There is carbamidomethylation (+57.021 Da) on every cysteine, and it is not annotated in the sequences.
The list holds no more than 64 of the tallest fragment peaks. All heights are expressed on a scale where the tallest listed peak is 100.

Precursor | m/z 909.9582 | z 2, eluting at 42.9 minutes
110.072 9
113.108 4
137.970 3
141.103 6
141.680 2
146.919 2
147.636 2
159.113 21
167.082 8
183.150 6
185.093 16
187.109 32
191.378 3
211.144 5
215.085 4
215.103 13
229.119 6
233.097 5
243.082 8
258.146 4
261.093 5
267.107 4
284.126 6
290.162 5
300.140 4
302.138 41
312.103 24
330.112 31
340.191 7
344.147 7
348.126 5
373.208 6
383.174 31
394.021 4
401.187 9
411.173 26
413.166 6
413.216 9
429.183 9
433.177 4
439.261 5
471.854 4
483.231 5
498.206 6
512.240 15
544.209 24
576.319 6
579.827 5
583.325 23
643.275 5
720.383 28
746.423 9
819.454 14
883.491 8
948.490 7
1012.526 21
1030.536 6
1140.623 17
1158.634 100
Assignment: EMSVDVPLEVHGLHEK
Confidence: near certain
Mods: none | Chemical formula: C79H127N21O26S | Precursor error: +2.0 ppm | Intensity explained: 65% | Source protein: FERM domain-containing protein 1 (FRMD1, Q8N878) | Precursor neutral mass: 1817.902 Da | Residues the ladder does not order: E1-M2, V4-V6, P7-L8, G12-L13, H14-K16
Fragment annotation:
110.072 9 imm H
113.108 4 ?
137.970 3 ?
141.103 6 ?
141.680 2 ?
146.919 2 ?
147.636 2 ?
159.113 21 internal SV-CO
167.082 8 ?
183.150 6 internal PL-CO
185.093 16 ?
187.109 32 internal SV
191.378 3 ?
211.144 5 internal PL
215.085 4 ?
215.103 13 internal VD
229.119 6 internal EV
233.097 5 a2
243.082 8 b2-H2O
258.146 4 y2-H2O
261.093 5 b2
267.107 4 ?
284.126 6 internal SVD-H2O
290.162 5 ?
300.140 4 ?
302.138 41 internal SVD
312.103 24 ?
330.112 31 b3-H2O
340.191 7 internal PLE
344.147 7 ?
348.126 5 b3
373.208 6 ?
383.174 31 ?
394.021 4 ?
401.187 9 ?
411.173 26 ?
413.166 6 ?
413.216 9 y3
429.183 9 b4-H2O
433.177 4 internal MSVD
439.261 5 internal VPLE
471.854 4 ?
483.231 5 ?
498.206 6 ?
512.240 15 ?
544.209 24 b5-H2O
576.319 6 internal PLEVH
579.827 5 y10 2+
583.325 23 y5
643.275 5 b6-H2O
720.383 28 y6
746.423 9 ?
819.454 14 y7
883.491 8 ?
948.490 7 y8
1012.526 21 ?
1030.536 6 ?
1140.623 17 y10-H2O
1158.634 100 y10

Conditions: Sample origin: Homo sapiens. Digestion enzyme: trypsin. Fragmentation method: HCD.